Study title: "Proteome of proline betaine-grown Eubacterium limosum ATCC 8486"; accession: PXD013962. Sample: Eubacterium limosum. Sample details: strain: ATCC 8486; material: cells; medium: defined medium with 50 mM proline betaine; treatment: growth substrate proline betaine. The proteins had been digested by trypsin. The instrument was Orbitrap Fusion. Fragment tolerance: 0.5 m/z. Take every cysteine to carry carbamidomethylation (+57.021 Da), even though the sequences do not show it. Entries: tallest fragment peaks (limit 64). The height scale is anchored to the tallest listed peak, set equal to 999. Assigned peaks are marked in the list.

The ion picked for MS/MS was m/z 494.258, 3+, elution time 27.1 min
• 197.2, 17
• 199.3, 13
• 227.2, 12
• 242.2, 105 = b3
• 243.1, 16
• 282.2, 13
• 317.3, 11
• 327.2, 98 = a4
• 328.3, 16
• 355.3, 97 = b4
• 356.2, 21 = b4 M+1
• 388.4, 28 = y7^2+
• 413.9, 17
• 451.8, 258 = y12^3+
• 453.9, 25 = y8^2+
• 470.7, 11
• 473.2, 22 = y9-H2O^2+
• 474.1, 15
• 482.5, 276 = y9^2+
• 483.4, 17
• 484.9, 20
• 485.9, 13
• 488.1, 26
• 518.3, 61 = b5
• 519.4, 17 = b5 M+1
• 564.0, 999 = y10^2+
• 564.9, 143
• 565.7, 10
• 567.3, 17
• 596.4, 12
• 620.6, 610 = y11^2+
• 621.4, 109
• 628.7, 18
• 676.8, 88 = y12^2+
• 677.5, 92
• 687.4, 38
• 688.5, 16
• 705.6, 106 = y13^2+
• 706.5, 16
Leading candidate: AGLIYGMGHAIYSK
Estimated confidence: near certain
Lower-ranked matches: -
Calculated monoisotopic mass: 1479.7544 Da | Matched intensity: 80% | Bonds covered: 7 of 13 | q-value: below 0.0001 | Protein: Citrate synthase (B2M23_17935, A0A1H0MUU0) | Protein positions: 323-336 | Species: Eubacterium limosum | Neutral mass: 1479.752 Da